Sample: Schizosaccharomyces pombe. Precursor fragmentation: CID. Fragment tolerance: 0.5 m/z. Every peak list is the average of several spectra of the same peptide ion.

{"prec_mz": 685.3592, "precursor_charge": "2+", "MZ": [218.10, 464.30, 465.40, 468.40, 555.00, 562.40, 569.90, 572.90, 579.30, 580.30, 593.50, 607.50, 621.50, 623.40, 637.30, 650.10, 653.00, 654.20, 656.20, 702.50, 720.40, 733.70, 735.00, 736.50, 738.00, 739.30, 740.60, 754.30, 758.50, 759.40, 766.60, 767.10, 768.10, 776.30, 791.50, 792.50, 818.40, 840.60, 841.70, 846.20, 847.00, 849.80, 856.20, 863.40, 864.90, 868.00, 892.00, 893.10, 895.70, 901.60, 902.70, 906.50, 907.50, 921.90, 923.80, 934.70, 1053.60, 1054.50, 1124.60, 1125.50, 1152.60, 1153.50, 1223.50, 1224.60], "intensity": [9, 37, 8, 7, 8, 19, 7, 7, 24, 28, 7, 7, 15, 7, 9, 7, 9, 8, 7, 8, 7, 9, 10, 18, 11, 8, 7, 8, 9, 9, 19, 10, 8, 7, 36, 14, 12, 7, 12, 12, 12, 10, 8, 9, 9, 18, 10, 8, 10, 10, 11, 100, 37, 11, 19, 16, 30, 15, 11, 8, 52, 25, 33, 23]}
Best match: ALTSRFDDFVAK (confidence 99%)
Chemical formula: C62H96N16O19 | Explained intensity: 51% | Bonds covered: 8 of 11 | Order not fixed by the main ion series: T3-R5, F6-D7
Peak labels:
218.10	y2
464.30	y4
465.40	y4 M+1
562.40	y5-17
579.30	y5
593.50	y10^2+
650.10	y11^2+
791.50	b7
792.50	b7 M+1
841.70	y7
906.50	b8
907.50	b8 M+1
1053.60	b9
1054.50	b9 M+1
1152.60	b10
1153.50	b10 M+1
1223.50	b11
1224.60	b11 M+1